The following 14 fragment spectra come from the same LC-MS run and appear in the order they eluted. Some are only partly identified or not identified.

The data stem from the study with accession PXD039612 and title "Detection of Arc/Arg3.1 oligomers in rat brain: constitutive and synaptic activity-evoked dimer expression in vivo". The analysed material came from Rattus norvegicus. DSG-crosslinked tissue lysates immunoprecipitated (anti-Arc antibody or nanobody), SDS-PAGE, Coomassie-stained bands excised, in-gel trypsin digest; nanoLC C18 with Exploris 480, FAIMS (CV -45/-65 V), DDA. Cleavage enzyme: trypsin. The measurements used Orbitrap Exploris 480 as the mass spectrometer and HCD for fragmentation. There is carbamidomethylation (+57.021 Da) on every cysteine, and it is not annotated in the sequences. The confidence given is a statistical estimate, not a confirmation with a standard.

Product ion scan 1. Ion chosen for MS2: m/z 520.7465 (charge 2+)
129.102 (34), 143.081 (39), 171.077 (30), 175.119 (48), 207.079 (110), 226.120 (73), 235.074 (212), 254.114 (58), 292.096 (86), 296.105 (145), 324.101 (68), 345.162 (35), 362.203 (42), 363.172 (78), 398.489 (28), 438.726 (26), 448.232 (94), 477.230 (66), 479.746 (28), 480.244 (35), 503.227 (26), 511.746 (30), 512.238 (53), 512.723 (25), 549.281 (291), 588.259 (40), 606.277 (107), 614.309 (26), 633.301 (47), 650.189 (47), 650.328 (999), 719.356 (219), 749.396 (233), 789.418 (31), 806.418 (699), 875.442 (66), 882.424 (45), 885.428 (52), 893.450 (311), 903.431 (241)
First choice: M(ox)SGVTTCLR
Certainty: 0.99
Molecular formula: C40H73N13O15S2 | Matched intensity: 67%
Peak assignments: 175.119 y1; 448.232 y3; 549.281 y4; 650.328 y5; 749.396 y6; 806.418 y7; 893.450 y8; 235.074 b2; 292.096 b3; 633.301 y5-NH3; 875.442 y8-H2O; 171.077 b2-CH4SO; 207.079 a2; 511.746 precursor-H2O^2; 512.238 precursor-NH3^2
Probably mixed in: CYLEDGASK, 2+, precursor 521.73. Ions: 324.101 b2; 362.203 y4; 477.230 y5; 719.356 y7; 882.424 y8

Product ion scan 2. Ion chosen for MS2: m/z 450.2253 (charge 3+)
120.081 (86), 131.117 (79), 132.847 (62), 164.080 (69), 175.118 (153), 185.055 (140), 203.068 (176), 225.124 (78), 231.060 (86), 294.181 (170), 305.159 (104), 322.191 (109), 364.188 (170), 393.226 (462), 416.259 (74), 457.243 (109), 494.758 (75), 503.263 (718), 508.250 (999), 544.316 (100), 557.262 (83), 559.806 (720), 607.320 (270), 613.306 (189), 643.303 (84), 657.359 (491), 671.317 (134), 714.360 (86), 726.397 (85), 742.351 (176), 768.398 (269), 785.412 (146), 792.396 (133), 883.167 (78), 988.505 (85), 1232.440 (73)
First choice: DDIGRNAVDAFR
Certainty: 0.99
Molecular formula: C56H89N19O20 | Matched intensity: 64% | Taxon: Rattus norvegicus
Peak assignments: 175.118 y1; 322.191 y2; 393.226 y3; 508.250 y4; 607.320 y5; 792.396 y7; 503.263 y9^2; 559.806 y10^2; 231.060 b2; 557.262 b5; 671.317 b6; 742.351 b7; 305.159 y2-NH3; 988.505 y9-NH3; 494.758 y9-NH3^2; 203.068 a2; 120.081 imm. F

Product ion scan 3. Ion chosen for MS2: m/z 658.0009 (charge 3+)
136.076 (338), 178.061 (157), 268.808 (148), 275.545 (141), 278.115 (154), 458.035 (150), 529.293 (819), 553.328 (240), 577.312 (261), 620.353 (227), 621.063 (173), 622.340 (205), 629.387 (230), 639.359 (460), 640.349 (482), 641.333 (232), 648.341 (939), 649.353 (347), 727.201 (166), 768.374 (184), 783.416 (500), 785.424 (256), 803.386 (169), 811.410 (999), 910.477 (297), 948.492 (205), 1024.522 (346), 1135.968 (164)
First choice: RSLGYAYVNYQQPVDAK
Certainty: 0.90
Molecular formula: C89H134N24O27 | Matched intensity: 67% | Taxon: Rattus norvegicus
Peak assignments: 529.293 y5; 785.424 y7; 948.492 y8; 577.312 b5; 648.341 b6; 811.410 b7; 910.477 b8; 1024.522 b9; 639.359 y6-H2O; 768.374 y7-NH3; 620.353 a6; 783.416 a7; 278.115 int NY; 136.076 imm. Y

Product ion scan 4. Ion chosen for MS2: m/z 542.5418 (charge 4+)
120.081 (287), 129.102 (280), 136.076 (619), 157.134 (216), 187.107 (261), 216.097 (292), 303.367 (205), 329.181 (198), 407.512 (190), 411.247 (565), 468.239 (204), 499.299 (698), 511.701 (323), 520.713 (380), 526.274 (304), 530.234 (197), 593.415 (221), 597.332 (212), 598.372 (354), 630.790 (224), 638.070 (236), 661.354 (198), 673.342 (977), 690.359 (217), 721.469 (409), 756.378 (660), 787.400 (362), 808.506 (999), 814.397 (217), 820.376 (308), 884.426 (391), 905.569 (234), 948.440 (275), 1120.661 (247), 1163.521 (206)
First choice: VSGALIRPLPSQQM(ox)FDHVR
Certainty: 0.90
Molecular formula: C95H155N29O27S | Matched intensity: 39%
Peak assignments: 411.247 y3; 526.274 y4; 673.342 y5; 820.376 y6; 948.440 y7; 1163.521 y9; 630.790 y10^2; 187.107 b2; 756.378 y6-CH4SO; 530.234 y8-NH3^2; 216.097 int SGA; 329.181 int SGAL; 120.081 imm. F

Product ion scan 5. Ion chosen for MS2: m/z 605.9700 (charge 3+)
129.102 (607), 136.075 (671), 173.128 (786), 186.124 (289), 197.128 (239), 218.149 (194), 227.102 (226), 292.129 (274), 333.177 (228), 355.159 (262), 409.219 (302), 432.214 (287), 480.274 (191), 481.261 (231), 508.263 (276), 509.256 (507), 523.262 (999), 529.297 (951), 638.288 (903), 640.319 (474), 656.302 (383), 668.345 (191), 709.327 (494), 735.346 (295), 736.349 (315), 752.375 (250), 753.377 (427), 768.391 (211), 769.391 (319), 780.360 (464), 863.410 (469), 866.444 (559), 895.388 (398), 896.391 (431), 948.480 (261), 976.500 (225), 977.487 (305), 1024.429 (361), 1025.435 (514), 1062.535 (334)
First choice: SLGYAYVNYQQPVDAK
Certainty: 0.90
Molecular formula: C83H122N20O26 | Matched intensity: 28% | Taxon: Rattus norvegicus
Peak assignments: 218.149 y2; 333.177 y3; 529.297 y5; 948.480 y8; 1062.535 y9; 129.102 y1-H2O; 768.391 y7-NH3; 173.128 a2; 292.129 int GYA; 136.075 imm. Y

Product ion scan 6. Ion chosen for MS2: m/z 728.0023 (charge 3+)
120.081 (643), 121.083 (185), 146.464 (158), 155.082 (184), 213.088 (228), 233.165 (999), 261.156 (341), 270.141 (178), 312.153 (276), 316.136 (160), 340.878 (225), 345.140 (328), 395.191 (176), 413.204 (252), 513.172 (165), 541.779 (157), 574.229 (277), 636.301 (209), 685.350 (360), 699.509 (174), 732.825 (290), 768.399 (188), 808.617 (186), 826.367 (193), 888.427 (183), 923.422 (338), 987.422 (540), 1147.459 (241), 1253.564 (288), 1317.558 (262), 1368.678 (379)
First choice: FIQESIFGLCPHM(ox)TEDNK
Certainty: 0.90
Molecular formula: C95H144N24O31S2 | Matched intensity: 54% | Taxon: Rattus norvegicus
Peak assignments: 987.422 y8; 1147.459 y9; 574.229 y9^2; 1317.558 y11; 732.825 y12^2; 261.156 b2; 826.367 y7-CH4SO; 923.422 y8-CH4SO; 1253.564 y11-CH4SO; 233.165 a2; 345.140 int QES; 120.081 imm. F

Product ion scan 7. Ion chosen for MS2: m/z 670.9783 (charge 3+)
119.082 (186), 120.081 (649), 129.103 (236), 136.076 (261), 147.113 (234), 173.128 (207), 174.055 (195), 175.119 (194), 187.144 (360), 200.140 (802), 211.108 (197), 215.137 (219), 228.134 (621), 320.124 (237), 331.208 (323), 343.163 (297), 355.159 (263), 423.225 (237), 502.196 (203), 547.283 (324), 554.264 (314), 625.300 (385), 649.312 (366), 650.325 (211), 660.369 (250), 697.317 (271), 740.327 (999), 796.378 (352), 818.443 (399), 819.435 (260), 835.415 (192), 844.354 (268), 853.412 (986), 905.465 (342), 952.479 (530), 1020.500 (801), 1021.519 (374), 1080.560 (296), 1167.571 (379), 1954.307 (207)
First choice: NLDPEQM(ox)SQVLDAMFEK
Certainty: 0.99
Molecular formula: C85H135N21O31S2 | Matched intensity: 55% | Taxon: Rattus norvegicus
Peak assignments: 147.113 y1; 423.225 y3; 554.264 y4; 625.300 y5; 740.327 y6; 853.412 y7; 952.479 y8; 1167.571 y10; 228.134 b2; 343.163 b3; 697.317 b6; 844.354 b7; 129.103 y1-H2O; 211.108 b2-NH3; 200.140 a2; 355.159 int PEQ; 502.196 int PEQM(ox); 120.081 imm. F

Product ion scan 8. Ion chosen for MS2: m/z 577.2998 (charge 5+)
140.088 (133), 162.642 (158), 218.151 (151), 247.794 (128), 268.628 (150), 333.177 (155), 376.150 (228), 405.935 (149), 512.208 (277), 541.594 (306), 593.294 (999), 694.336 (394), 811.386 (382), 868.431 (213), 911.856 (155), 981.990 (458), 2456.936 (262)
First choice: SHESAPKKEVYFM(ox)AIIDILTPYDAK
Certainty: 0.90
Molecular formula: C132H204N30O40S | Matched intensity: 65% | Taxon: Rattus norvegicus
Peak assignments: 218.151 y2; 333.177 y3; 593.294 y5; 694.336 y6; 512.208 b5; 811.386 b14^2; 981.990 b17^2; 376.150 int PYD

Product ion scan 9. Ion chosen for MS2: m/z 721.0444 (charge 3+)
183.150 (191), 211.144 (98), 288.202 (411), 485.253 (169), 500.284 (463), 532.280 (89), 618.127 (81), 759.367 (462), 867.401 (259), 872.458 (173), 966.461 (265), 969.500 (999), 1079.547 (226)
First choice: MKDSYIEVLLPLGSDPDLR
Certainty: 0.90
Molecular formula: C96H157N23O31S | Matched intensity: 96% | Taxon: Rattus norvegicus
Peak assignments: 288.202 y2; 500.284 y4; 759.367 y7; 872.458 y8; 969.500 y9; 485.253 y9^2; 867.401 b7; 966.461 b8; 1079.547 b9; 183.150 int LP-CO; 211.144 int LP

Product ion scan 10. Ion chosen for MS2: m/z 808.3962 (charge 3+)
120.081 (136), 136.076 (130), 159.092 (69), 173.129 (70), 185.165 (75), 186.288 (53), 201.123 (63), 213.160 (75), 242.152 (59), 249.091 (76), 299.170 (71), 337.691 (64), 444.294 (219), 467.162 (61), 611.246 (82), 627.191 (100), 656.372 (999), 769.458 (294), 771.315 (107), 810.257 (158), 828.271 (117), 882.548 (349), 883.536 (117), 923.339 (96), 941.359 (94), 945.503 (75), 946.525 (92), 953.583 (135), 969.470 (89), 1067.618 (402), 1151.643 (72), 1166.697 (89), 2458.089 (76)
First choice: TM(ox)M(ox)ACGGSIQTSVNALIPDVLGR
Certainty: 0.99
Molecular formula: C99H171N29O35S3 | Matched intensity: 76% | Taxon: Rattus norvegicus
Peak assignments: 444.294 y4; 656.372 y6; 769.458 y7; 882.548 y8; 953.583 y9; 1067.618 y10; 1166.697 y11; 249.091 b2; 467.162 b4; 627.191 b5; 828.271 b8; 941.359 b9; 810.257 b8-H2O; 923.339 b9-H2O; 173.129 int SI-CO; 185.165 int VL-CO; 201.123 int SI; 213.160 int VL; 242.152 int IQ; 299.170 int NAL

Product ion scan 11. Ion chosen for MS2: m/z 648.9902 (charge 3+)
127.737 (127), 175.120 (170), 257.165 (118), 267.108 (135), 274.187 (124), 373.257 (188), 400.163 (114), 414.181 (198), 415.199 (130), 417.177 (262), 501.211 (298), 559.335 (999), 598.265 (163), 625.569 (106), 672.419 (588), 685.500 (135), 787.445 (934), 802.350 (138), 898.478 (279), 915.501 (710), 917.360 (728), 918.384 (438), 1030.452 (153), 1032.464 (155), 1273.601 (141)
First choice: EHFSPFGDIQDIWVVR
Certainty: 0.99
Molecular formula: C91H129N23O25 | Matched intensity: 74% | Taxon: Rattus norvegicus
Peak assignments: 175.120 y1; 274.187 y2; 373.257 y3; 559.335 y4; 672.419 y5; 787.445 y6; 915.501 y7; 267.108 b2; 414.181 b3; 501.211 b4; 598.265 b5; 802.350 b7; 1030.452 b9; 257.165 y2-NH3; 898.478 y7-NH3; 415.199 int DIW; 417.177 int PFGD

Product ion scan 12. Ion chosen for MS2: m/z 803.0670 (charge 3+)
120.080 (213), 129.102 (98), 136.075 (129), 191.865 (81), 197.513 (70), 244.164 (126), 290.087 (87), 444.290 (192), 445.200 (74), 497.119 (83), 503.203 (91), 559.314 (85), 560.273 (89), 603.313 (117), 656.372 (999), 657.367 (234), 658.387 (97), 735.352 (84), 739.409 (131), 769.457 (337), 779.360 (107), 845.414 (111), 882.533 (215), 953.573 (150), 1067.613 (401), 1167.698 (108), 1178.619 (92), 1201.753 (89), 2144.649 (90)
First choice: TMM(ox)ACGGSIQTSVNALIPDVLGR
Certainty: 0.50
Lower-ranked matches: TM(ox)MACGGSIQTSVNALIPDVLGR 0.40
The peaks do not settle the modification site.
Taxon: Rattus norvegicus
Peak assignments (top candidate): 444.290 y4; 559.314 y5; 656.372 y6; 769.457 y7; 882.533 y8; 953.573 y9; 1067.613 y10

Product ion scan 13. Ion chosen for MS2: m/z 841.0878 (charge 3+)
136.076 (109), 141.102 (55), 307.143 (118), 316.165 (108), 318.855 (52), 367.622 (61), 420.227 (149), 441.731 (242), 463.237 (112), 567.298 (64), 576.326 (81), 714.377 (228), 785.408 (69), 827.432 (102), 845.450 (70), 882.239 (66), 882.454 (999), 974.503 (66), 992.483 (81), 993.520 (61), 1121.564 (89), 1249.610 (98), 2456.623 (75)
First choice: EKLTELMFEQYNIPAFFLCK
Certainty: 0.90
Molecular formula: C118H177N25O32S2 | Matched intensity: 83% | Taxon: Rattus norvegicus
Peak assignments: 307.143 y2; 420.227 y3; 567.298 y4; 714.377 y5; 785.408 y6; 882.454 y7; 441.731 y7^2; 845.450 b7; 1121.564 b9; 1249.610 b10; 827.432 b7-H2O; 974.503 b8-H2O; 316.165 int PAF; 463.237 int PAFF; 136.076 imm. Y

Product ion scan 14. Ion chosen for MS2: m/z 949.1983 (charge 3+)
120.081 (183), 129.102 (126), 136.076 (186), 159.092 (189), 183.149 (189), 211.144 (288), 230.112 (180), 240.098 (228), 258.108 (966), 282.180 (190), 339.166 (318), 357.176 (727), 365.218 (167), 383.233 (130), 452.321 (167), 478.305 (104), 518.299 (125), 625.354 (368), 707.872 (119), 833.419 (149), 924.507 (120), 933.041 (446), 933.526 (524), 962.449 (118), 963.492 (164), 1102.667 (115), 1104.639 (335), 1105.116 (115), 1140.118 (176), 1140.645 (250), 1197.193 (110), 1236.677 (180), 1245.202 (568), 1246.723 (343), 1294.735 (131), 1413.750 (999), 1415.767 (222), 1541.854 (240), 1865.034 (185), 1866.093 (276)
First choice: QEVPLATLEPLLKPQLIEEWANSVK
Certainty: 0.90
Molecular formula: C131H213N31O39 | Matched intensity: 75% | Taxon: Rattus norvegicus
Peak assignments: 518.299 y5; 833.419 y7; 962.449 y8; 1413.750 y12; 1541.854 y13; 1865.034 y16; 933.041 y16^2; 1104.639 y19^2; 1140.118 y20^2; 1245.202 y22^2; 1294.735 y23^2; 258.108 b2; 357.176 b3; 129.102 y1-H2O; 924.507 y16-NH3^2; 1236.677 y22-NH3^2; 240.098 b2-H2O; 339.166 b3-H2O; 1866.093 b17-H2O; 230.112 a2; 183.149 int PL-CO; 211.144 int PL; 282.180 int PLA; 452.321 int PLLK; 625.354 int PLATLE; 159.092 imm. W